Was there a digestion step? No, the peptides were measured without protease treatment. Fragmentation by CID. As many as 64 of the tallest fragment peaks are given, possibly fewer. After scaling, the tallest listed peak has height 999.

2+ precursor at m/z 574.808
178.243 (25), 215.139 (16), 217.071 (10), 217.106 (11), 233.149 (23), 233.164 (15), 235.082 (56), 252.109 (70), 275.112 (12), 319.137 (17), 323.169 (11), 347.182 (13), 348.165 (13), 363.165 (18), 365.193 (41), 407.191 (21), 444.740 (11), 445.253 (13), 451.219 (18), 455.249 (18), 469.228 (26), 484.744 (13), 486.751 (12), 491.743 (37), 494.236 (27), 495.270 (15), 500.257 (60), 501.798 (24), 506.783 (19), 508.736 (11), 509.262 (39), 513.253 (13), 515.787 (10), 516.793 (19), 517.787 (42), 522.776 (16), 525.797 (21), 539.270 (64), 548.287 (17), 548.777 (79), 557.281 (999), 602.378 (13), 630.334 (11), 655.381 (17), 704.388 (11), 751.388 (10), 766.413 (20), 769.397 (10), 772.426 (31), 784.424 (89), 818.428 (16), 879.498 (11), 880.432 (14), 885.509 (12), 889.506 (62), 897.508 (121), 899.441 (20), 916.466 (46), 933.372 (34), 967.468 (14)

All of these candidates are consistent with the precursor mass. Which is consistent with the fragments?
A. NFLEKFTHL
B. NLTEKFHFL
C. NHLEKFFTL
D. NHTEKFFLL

C: NHLEKFFTL.

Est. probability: 99%
Explained peaks:
| m/z | ion |
|---|---|
| 215.139 | y2-H2O |
| 233.149 | y2 |
| 235.082 | b2-NH3 |
| 252.109 | b2 |
| 347.182 | b3-H2O |
| 348.165 | b3-NH3 |
| 365.193 | b3 |
| 494.236 | b4 |
| 500.257 | b8-H2O 2+ |
| 509.262 | b8 2+ |
| 517.787 | y8 2+ |
| 655.381 | y5 |
| 751.388 | b6-H2O |
| 766.413 | y6-H2O |
| 769.397 | b6 |
| 784.424 | y6 |
| 879.498 | y7-H2O |
| 897.508 | y7 |
| 899.441 | b7-NH3 |
| 916.466 | b7 |